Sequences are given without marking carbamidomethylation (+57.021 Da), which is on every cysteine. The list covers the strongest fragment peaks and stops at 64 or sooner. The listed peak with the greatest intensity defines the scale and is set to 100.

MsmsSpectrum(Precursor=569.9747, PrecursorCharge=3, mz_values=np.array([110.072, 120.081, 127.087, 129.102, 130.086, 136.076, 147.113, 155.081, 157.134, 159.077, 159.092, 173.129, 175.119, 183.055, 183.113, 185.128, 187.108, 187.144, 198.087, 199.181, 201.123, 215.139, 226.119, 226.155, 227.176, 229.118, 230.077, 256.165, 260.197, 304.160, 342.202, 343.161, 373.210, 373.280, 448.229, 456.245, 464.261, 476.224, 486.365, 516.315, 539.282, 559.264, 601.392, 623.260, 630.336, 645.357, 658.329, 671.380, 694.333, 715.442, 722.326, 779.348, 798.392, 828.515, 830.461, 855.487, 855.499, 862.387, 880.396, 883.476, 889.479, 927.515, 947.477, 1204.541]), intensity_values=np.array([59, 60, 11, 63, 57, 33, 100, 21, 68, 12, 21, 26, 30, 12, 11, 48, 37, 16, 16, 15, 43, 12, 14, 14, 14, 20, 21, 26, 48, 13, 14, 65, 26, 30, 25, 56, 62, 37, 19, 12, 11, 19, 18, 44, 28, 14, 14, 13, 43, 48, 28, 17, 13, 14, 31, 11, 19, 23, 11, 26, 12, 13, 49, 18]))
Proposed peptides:
1) D[Dehydrated]GALHM[Oxidation]VGTLNDILIK | highly likely, 85%
PTMs: dehydration on D1 and oxidation on M6 | Precursor mass error: -0.2 ppm | Intensity explained: 47% | Cleavages seen: 10 of 15 | Precursor neutral mass: 1706.902 Da | Residues the ladder does not order: D1-H5, L10-N11
Peak assignments: 147.113 y1 +K, 260.197 y2 +I, 373.280 y3 +L, 187.144 y3^2, 486.365 y4 +I, 601.392 y5 +D, 828.515 y7 +LN, 476.224 b5, 623.260 b6 +M[Oxidation], 722.326 b7 +V, 779.348 b8 +G, 880.396 b9 +T, 129.102 y1-H2O, 130.086 y1-NH3, 559.264 b6-CH4SO, 658.329 b7-CH4SO, 862.387 b9-H2O, 1204.541 b12-H2O, 198.087 a3, 448.229 a5, 694.333 a7, 342.202 int. DIL, 343.161 int. LND, 456.245 int. LNDI, 110.072 imm H

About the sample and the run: Organisms in this study: Spodoptera frugiperda and Trichoplusia ni. Proteogenomic resource study building genome assemblies and gene predictions for the insect cell lines Sf21 (Spodoptera frugiperda) and High Five (Trichoplusia ni). Deep proteomes of each cell line were acquired to validate predicted genes; there is no experimental treatment. The sample: strain: Sf21; material: cells; extract: tryptic peptides, high pH reversed-phase prefractionated; method: MaxQuant Andromeda peak list, HCD FTMS. Protease: trypsin. Charge deconvolution was applied to those fragments whose charge was readable.